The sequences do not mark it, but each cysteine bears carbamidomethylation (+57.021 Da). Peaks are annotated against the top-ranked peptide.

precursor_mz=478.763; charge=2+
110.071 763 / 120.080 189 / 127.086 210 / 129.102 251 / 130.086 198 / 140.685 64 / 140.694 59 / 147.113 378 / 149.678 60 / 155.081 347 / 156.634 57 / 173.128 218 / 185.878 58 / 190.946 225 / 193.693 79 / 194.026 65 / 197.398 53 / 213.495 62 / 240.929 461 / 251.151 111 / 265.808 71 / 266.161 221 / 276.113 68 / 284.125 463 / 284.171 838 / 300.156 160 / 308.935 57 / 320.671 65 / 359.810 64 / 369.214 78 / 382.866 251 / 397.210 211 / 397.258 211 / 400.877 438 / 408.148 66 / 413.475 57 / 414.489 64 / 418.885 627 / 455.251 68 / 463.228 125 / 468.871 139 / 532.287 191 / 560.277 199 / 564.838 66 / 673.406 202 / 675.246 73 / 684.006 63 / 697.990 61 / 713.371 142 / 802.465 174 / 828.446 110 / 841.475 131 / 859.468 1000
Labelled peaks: y1 +K (147.113), y2 +H (284.171), y3 +I (397.258), y5 +LY (673.406), y7 +GE (859.468), b2 +PG (155.081), b3 +E (284.125), b4 +L (397.210), b5 +Y (560.277), y1-H2O (129.102), y1-NH3 (130.086), y2-H2O (266.161), a2 (127.086), a4 (369.214), internal IH (251.151), internal GEL (300.156), immonium H (110.071)
Ranked matches:
1. PGELYIHK [secure]
Monoisotopic mass: 955.5127 Da; Protein match: NAD(P) transhydrogenase, mitochondrial (NNT, Q13423); Taxon: Homo sapiens; Observed mass: 955.511 Da

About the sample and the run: Sampled organism(s): Homo sapiens. The proteins underwent trypsin digestion. Peptide fragmentation: HCD.